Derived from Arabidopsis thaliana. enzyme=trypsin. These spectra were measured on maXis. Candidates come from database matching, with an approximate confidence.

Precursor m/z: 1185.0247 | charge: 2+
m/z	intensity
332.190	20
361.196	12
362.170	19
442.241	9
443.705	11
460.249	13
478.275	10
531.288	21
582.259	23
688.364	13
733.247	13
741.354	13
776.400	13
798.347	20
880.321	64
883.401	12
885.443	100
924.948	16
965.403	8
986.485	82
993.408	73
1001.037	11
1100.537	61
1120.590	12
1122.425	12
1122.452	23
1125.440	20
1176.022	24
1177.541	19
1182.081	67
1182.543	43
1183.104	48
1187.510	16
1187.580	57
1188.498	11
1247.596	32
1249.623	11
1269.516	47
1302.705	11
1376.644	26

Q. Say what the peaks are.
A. 332.190 (y3), 362.170 (b3), 442.241 (y4-18), 460.249 (y4), 531.288 (y5), 582.259 (b5), 733.247 (b6), 880.321 (b7), 885.443 (y8), 986.485 (y9), 993.408 (b8), 1100.537 (y10), 1122.452 (b9), 1176.022 (p-18(2+)), 1247.596 (y11), 1269.516 (b10), 1376.644 (y12)

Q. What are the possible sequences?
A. M(+15.99)TLGYC(+47.98)FIEFNTPQEAQNAK
Match confidence: high

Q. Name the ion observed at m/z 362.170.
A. At m/z 362.170: b3, corresponding to the first 3 residues (MTL), charge 1+.

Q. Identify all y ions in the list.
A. y3, y4, y5, y8, y9, y10, y11 and y12.